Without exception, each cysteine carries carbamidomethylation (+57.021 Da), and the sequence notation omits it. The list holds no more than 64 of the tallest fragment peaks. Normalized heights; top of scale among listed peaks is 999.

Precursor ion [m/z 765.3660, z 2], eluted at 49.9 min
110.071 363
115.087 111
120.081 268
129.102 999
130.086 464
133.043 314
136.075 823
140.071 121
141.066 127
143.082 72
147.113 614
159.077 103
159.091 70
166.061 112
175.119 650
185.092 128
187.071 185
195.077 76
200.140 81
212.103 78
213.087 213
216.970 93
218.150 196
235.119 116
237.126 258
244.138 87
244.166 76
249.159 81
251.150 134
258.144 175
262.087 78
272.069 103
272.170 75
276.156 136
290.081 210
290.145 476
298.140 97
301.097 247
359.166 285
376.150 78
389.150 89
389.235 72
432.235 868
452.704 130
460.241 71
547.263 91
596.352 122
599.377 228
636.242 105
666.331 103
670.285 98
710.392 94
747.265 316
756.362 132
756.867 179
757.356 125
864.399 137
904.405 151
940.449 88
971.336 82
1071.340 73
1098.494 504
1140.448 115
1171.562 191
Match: SRDHGLPGYN[Deamidated]AWR, 0.99
Chemical formula: C67H96N22O20
Error: +0.2 ppm
Intensity explained: 34%
Bond coverage: 6 of 12
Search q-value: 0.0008
Precursor neutral mass: 1528.717 Da
Explained peaks: 110.071: imm. H, 136.075: imm. Y, 159.091: imm. W, 175.119: y1, 244.138: b2, 359.166: b3, 432.235: y3, 547.263: y4, 666.331: b6, 756.362: p-H2O++, 756.867: p-H2O++ 13C, 864.399: y7, 1098.494: b10, 1171.562: y10

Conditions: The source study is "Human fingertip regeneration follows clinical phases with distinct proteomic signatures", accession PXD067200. The sample analysed here came from Homo sapiens. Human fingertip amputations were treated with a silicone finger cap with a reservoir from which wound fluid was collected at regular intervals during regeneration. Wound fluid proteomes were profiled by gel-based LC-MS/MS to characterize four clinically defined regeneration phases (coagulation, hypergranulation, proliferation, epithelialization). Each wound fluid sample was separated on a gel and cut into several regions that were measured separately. The sample: material: wound fluid; clinical group: fingertip amputation wound; treatment: silicone finger cap. Cleavage enzyme: trypsin. The mass spectrometer used for acquisition was Q Exactive HF.